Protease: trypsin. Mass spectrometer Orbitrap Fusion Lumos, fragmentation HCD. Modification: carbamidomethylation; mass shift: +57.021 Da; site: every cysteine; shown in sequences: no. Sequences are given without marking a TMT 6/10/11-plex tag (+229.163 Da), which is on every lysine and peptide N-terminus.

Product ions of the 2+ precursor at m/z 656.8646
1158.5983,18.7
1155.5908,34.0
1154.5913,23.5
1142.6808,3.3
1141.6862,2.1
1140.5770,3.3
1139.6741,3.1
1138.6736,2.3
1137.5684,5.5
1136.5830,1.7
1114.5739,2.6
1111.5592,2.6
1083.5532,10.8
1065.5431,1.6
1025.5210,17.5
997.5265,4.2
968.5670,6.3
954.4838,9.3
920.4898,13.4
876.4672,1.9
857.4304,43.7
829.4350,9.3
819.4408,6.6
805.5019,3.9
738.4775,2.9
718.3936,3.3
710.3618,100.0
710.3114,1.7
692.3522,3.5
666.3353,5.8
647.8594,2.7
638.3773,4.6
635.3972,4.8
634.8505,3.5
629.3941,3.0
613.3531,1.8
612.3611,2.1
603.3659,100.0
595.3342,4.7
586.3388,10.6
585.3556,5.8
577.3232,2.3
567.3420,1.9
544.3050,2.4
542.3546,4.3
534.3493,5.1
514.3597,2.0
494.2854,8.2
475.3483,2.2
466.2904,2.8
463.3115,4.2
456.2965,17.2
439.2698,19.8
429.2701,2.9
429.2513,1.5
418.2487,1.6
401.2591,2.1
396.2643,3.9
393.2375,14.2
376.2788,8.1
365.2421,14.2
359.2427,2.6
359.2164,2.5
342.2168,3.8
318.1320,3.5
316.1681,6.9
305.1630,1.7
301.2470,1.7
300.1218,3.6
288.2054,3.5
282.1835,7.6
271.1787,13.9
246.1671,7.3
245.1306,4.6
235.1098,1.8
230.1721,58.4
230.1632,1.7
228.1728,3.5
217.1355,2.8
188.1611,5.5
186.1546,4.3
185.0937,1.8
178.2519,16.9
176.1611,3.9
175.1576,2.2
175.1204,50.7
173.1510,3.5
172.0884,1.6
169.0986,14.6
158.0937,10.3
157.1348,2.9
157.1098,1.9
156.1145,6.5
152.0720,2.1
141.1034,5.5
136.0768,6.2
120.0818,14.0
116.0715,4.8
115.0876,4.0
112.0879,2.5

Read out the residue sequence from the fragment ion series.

In neutral form, the 2+ precursor at m/z 656.8646 has a mass of 1311.715 Da.

y ions, from the C-terminus, starting at water plus a proton (19.018):
y1 175.1204: +156.1026 = R
y2 288.2054: +113.0850 = L/I
y3 359.2427: +71.0373 = A
y4 456.2965: +97.0538 = P
y5 603.3659: +147.0694 = F
y6 718.3936: +115.0277 = D
y7 819.4408: +101.0472 = T
y8 920.4898: +101.0490 = T
Step from the final y ion to the whole peptide (MH+): 392.23 = Y with the terminal +229.16

For the b series, read from the N-terminus and start from a proton (1.007):
b1 393.2375: +392.2302 = Y with the terminal +229.16
b2 494.2854: +101.0479 = T
b3 595.3342: +101.0488 = T
b4 710.3618: +115.0276 = D
b5 857.4304: +147.0686 = F
b6 954.4838: +97.0534 = P
b7 1025.5210: +71.0372 = A
Gap from the last b ion to MH+ - H2O: 269.19 = maybe L/I + R; order not shown

Record: peptide YTTDFPALR, matched; mass 1311.703 Da, calculated. Note that the steps do not separate L from I.

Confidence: near certain
What each peak is:
R-NH3 immonium 112.0879
F immonium 120.0818
Y immonium 136.0768
internal-PA-CO 141.1034
y1-H2O 157.1098
y1-NH3 158.0937
internal-PA 169.0986
y1 175.1204
internal-FP-CO 217.1355
intact tag 230.1721
internal-FP 245.1306
y2-NH3 271.1787
internal-PAL 282.1835
y2 288.2054
internal-TTD-H2O 300.1218
internal-FPA 316.1681
internal-TTD 318.1320
y3-NH3 342.2168
y3 359.2427
a1 365.2421
b1 393.2375
internal-FPAL 429.2513
y4-NH3 439.2698
y4 456.2965
a2 466.2904
b2 494.2854
a3 567.3420
b3-H2O 577.3232
y5-NH3 586.3388
b3 595.3342
y5 603.3659
precursor-H2O++ 647.8594
b4-H2O 692.3522
b4 710.3618
y6 718.3936
y7 819.4408
a5 829.4350
b5 857.4304
y8 920.4898
b6 954.4838
a7 997.5265
b7 1025.5210